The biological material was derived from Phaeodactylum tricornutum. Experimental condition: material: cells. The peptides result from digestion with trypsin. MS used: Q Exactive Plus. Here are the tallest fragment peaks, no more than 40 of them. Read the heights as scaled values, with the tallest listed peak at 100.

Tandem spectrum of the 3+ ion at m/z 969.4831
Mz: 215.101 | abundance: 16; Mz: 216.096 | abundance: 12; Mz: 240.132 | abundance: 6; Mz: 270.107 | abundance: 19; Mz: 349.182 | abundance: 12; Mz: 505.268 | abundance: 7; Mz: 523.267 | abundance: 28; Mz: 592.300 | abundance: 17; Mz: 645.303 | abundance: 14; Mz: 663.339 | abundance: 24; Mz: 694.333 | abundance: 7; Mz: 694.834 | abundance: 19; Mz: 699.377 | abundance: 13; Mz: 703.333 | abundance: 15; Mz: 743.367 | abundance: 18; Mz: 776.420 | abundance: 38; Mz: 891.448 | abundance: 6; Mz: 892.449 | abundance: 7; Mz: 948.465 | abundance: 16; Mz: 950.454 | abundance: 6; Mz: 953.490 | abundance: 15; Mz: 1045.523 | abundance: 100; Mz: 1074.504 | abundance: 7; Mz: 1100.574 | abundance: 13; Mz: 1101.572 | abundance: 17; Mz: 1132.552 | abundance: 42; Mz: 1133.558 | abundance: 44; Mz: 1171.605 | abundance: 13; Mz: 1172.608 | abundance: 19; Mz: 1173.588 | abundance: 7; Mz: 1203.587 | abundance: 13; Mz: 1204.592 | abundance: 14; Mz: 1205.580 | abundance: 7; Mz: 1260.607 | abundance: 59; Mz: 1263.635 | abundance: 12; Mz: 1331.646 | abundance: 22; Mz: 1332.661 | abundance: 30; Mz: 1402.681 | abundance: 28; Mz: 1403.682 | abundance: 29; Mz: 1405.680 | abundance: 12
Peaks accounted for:
| m/z | ion |
|---|---|
| 1045.523 | y11 |
| 1260.607 | y14 |
| 1133.558 | y12 M+1 |
| 1132.552 | y12 |
| 776.420 | y8 |
| 1332.661 | y15 M+1 |
| 1403.682 | y16 M+1 |
| 1402.681 | y16 |
| 523.267 | y11++ |
| 663.339 | y7 |
| 1331.646 | y15 |
| 694.834 | b13-NH3++ |
| 1172.608 | b11 M+1 |
| 270.107 | PGD internal |
| 743.367 | b7 |
| 592.300 | y6 |
| 1101.572 | b10 M+1 |
| 215.101 | b2 |
| 948.465 | y10 |
| 953.490 | b9 |
| 703.333 | b13++ |
| 1204.592 | y13 M+1 |
| 1171.605 | b11 |
| 1203.587 | y13 |
| 1100.574 | b10 |
| 349.182 | y3 |
| 216.096 | GAS internal |
| 1405.680 | b13 |
| 694.333 | b13-H2O++ |
| 505.268 | y5 |
| 892.449 | y9 M+1 |
| 891.448 | y9 |
Candidate peptides:
- VDVDTGRPLFAM[+15.9949]SVAAGASPGDLASGVSSR: very strong
PTMs: oxidation on M12
Elemental formula: C122H200N36O44S
Intensity explained: 91%
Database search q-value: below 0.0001
Protein: Uncharacterized protein (PHATR_46710, B5Y3J4)
Organism: Phaeodactylum tricornutum
Precursor neutral mass: 2905.427 Da
Stretches of unproven order: V1-D2, V3-R7, P8-L9, M12-S13, G26-V27, S28-R30